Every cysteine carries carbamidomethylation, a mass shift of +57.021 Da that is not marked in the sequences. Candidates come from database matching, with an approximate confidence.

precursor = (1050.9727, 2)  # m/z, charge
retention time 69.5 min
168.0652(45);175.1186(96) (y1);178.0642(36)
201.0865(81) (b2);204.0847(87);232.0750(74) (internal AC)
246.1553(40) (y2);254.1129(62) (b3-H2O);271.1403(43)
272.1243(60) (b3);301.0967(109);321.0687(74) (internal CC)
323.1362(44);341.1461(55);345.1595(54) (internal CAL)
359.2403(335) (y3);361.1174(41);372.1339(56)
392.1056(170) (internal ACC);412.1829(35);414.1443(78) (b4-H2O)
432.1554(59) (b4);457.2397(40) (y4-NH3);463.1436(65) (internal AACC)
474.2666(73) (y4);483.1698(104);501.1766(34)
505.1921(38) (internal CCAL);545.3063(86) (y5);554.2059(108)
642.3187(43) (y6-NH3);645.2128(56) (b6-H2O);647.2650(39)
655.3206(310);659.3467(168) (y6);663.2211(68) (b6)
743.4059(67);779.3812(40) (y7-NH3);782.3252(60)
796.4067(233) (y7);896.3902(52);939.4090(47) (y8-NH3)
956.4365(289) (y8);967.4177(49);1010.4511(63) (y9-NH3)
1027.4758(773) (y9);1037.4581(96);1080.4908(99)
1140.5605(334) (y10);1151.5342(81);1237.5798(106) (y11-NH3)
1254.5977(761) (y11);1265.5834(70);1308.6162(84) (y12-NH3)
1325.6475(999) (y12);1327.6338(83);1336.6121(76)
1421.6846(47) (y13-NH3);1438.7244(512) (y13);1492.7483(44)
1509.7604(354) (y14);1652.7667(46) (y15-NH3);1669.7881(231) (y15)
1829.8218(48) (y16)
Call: EAACCALANIACHNADLAR - 0.99
Matched intensity: 78% | Protein: Sperm-associated antigen 6 (g.19714, A0A1B6F7E2) | Precursor neutral mass: 2099.931 Da

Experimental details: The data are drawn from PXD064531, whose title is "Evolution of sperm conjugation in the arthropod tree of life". The sample: organism: Cuerna striata; material: spermatostyles (pooled from several males); extract: SDS-PAGE gel slice, in-gel tryptic digest; fraction: gel slice 3. Protease for the digest: trypsin. Run on Orbitrap Fusion Lumos.